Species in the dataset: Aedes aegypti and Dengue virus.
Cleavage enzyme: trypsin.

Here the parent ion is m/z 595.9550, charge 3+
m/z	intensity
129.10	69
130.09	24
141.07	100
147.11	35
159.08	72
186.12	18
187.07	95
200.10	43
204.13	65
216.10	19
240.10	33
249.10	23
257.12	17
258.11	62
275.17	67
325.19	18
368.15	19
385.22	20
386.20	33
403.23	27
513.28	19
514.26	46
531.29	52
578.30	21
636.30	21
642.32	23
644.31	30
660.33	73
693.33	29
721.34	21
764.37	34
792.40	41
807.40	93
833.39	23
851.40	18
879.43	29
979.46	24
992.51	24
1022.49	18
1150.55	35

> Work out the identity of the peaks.
mz,ion
147.11,y1 +K
204.13,y2 +G
275.17,y3 +A
403.23,y4 +Q
531.29,y5 +Q
660.33,y6 +E
807.40,y7 +F
1022.49,y9 +SQ
1150.55,y11 +GA
644.31,y12 2+ +H
187.07,b2 +AD
258.11,b3 +A
636.30,b6 +LQH
693.33,b7 +G
764.37,b8 +A
851.40,b9 +S
979.46,b10 +Q
129.10,y1-H2O
130.09,y1-NH3
186.12,y2-H2O
385.22,y4-H2O
386.20,y4-NH3
514.26,y5-NH3
642.32,y6-H2O
240.10,b3-H2O
833.39,b9-H2O
159.08,a2
200.10,QA internal
216.10,SQ internal
257.12,QQ internal

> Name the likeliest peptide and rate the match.
ADALQHGASQFEQQAGK, 0.99

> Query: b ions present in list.
b2, b3, b6, b7, b8, b9 and b10.

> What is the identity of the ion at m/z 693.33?
The ion b7 accounts for m/z 693.33: the first 7 residues (ADALQHG), charge 1+.